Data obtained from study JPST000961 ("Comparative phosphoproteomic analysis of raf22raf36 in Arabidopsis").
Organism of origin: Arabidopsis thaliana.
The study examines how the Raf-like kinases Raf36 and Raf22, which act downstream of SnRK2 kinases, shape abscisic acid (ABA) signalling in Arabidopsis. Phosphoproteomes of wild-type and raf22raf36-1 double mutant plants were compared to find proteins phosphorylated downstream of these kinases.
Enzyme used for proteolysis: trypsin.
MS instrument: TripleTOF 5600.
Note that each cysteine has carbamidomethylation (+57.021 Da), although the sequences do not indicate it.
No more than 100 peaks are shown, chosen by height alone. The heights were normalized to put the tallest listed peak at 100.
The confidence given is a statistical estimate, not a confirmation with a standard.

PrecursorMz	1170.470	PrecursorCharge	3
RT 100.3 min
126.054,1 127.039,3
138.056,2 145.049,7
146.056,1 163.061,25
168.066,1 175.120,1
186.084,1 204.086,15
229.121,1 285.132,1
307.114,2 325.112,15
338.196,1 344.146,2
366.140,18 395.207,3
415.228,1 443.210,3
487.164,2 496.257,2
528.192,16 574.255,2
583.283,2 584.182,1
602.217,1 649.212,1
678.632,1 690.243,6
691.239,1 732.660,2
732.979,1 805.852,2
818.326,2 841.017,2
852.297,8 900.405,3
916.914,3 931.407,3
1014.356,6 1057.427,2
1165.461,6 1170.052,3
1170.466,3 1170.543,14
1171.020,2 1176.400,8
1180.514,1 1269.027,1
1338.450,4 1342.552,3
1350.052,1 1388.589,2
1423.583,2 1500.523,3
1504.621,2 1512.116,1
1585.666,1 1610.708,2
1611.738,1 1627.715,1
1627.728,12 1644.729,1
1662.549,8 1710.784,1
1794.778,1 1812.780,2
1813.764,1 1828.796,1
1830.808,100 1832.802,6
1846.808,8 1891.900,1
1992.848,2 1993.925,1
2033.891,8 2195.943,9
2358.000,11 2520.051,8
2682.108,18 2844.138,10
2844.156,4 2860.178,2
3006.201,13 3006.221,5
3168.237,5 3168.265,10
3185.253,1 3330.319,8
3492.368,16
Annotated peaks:
395.207: y3+ +GYR
496.257: y4+ +T
583.283: y5+ +S
344.146: b3+ +DID
443.210: b4+ +V
574.255: b5+ +M
818.326: b7+ +DE
931.407: b8+ +L
138.056: ox HexNAc fragment
204.086: ox HexNAc
366.140: ox HexHexNAc
528.192: ox Hex2HexNAc
678.632: Y2+++
732.660: Y3+++
1627.728: Y0+
1830.808: Y1+
2033.891: Y2+
2195.943: Y3+
2358.000: Y4+
2520.051: Y5+
229.121: int(ID)
Candidate: DIDVMDELNSTGYR carrying about 1882 Da of N-glycan of unsettled composition (prob. 90%)
Observed mass: 3508.388 Da